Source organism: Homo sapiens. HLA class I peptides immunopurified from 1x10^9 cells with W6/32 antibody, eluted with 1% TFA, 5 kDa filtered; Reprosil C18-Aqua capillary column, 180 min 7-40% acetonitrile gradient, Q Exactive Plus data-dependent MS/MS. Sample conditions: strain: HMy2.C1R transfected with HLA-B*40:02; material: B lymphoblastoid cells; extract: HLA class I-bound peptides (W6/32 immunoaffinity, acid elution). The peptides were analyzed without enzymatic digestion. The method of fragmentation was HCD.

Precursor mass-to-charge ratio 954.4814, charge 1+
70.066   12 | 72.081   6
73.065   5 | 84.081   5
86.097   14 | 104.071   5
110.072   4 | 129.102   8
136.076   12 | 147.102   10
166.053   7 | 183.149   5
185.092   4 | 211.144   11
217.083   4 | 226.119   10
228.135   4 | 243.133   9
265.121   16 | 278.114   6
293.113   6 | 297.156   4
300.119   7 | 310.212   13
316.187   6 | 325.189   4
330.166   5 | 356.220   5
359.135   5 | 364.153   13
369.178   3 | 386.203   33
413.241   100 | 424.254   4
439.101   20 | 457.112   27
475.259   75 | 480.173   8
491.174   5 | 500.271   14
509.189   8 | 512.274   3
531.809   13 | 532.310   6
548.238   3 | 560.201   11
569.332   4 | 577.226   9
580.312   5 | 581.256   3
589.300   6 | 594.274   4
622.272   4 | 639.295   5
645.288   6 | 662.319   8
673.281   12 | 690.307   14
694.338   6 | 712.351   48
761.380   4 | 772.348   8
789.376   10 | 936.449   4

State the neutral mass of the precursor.
The neutral mass is 953.474 Da, from (m/z − 1.00728) × 1.

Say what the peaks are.
y3: 316.187
y4: 413.241
y5: 500.271
y7: 712.351
b2: 243.133
b6: 639.295
y7-H2O: 694.338
internal-PDS: 300.119
internal-SPPS: 369.178
internal-PDSPPS: 581.256
imm(P): 70.066
imm(L/I): 86.097

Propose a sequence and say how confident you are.
IEPDSPPSL, 98%

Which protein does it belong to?
Beta-alanine-activating enzyme (AASDH, Q4L235), residues 88 to 96.

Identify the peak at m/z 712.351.
m/z 712.351 corresponds to y7, i.e. the last 7 residues (PDSPPSL), charge 1+.

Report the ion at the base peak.
m/z 413.241 is y4: the last 4 residues (PPSL), charge 1+.

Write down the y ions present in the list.
y3, y4, y5 and y7.